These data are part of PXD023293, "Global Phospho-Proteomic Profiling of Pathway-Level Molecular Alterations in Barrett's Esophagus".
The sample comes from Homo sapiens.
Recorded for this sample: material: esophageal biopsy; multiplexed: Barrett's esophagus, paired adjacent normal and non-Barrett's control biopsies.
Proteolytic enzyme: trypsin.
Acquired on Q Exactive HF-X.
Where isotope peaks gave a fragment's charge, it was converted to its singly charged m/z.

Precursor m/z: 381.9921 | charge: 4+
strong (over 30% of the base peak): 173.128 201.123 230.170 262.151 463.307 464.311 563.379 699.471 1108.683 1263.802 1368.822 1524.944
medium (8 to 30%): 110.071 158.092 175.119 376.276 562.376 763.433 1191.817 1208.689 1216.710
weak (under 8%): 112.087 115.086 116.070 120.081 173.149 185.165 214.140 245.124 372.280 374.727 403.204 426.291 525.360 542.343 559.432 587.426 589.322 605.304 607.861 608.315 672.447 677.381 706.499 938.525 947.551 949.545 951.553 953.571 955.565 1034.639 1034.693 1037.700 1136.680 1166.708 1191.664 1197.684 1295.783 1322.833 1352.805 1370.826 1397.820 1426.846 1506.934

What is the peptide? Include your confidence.
1. [TMT6plex]-K[TMT6plex]FK[TMT6plex]GDSR, highly likely, 90%

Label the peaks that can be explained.
m/z 175.119: y1 +R
m/z 262.151: y2 +S
m/z 938.525: y6
m/z 587.426: b1 +[TMT6plex]-K[TMT6plex]
m/z 1263.802: b5
m/z 158.092: y1-NH3
m/z 245.124: y2-NH3
m/z 559.432: a1
m/z 706.499: a2
m/z 1524.944: p
m/z 112.087: Imm-R-NH3
m/z 120.081: Imm-F
m/z 230.170: whole tag

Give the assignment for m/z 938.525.
The peak at m/z 938.525 comes from y6, that is, the last 6 residues (FKGDSR), charge 1+.